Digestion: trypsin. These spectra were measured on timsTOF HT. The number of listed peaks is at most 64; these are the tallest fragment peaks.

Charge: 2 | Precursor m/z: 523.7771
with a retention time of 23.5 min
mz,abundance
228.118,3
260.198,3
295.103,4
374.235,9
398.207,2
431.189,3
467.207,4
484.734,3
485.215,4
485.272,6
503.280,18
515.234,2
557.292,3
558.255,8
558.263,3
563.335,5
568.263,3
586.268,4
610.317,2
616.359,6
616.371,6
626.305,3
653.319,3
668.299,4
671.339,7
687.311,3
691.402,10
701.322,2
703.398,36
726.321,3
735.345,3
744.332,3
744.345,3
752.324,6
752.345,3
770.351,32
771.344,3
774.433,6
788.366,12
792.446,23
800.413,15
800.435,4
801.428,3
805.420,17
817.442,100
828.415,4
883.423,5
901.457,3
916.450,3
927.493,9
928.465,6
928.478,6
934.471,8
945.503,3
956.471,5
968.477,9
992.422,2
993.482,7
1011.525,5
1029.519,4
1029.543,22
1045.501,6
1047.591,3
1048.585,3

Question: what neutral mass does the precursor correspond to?
Applying (m/z − 1.00728) × 2 yields 1045.540 Da.

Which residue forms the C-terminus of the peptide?
It is lysine (K).

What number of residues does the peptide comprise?
9 residues long.

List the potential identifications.
#1 TQNSLENIK	secure

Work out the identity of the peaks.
{"y2": 260.198, "y3": 374.235, "b4": 431.189, "y4-H2O": 485.272, "y4": 503.280, "y5": 616.371, "y6": 703.398, "y7-NH3": 800.413, "y7": 817.442, "b8-NH3": 883.423, "y8-H2O": 927.493, "y8-NH3": 928.478, "y8": 945.503}